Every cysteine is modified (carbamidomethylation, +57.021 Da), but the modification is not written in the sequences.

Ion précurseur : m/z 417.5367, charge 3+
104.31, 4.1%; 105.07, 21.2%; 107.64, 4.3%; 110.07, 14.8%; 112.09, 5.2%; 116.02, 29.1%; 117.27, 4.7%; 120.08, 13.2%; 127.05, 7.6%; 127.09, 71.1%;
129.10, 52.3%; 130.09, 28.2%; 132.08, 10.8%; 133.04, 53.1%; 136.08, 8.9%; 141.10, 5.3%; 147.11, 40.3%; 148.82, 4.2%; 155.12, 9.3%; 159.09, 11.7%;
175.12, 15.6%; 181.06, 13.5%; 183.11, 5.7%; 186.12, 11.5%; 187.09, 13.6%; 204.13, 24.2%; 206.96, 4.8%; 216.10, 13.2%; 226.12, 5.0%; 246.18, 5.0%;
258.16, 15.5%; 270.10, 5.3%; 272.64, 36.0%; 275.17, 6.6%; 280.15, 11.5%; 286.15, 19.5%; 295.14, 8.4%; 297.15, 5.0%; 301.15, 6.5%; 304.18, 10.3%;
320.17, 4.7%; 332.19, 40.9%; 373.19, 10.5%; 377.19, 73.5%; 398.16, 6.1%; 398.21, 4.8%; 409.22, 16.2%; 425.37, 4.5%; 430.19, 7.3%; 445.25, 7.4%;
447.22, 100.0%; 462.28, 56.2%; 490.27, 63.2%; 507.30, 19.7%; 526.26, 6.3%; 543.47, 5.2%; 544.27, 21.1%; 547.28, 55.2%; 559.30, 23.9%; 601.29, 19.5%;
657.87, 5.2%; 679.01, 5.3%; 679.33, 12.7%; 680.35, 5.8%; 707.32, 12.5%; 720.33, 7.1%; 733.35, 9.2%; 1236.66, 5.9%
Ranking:
1. RYGLCGPN(deam)GAGK, probability 99%
Chemical formula: C52H83N17O17S
Monoisotopic mass: 1249.5874 Da
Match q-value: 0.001
From protein: Translation elongation factor EF-3 (DASC09_002270, A0AAV5QDZ7)
Order not shown by the fragments: R1-Y2
Peak annotations: 147.11 y1; 204.13 y2; 275.17 y3; 332.19 y4; 447.22 y5; 544.27 y6; 272.64 y6^2; 601.29 y7; 301.15 y7^2; 320.17 b2; 377.19 b3; 490.27 b4; 707.32 b6; 129.10 y1-H2O; 130.09 y1-NH3; 186.12 y2-H2O; 430.19 y5-NH3; 462.28 a4; 679.33 a6; 398.16 internal PN(deam)GAG; 112.09 R-NH3 immonium; 133.04 C(cam) immonium; 136.08 Y immonium

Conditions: Species: Saccharomycopsis capsularis. Conditions of this sample: strain: NRRL Y-17639; genotype: tRNA-Leu(CAG) deletion; material: cells; treatment: sporulation condition; medium: YM agar; time: 24 days at 25 °C. The protease here was trypsin. Measurements were performed with Q Exactive as the instrument. Processing: isotope clusters collapsed and converted to charge 1; other peaks left as measured.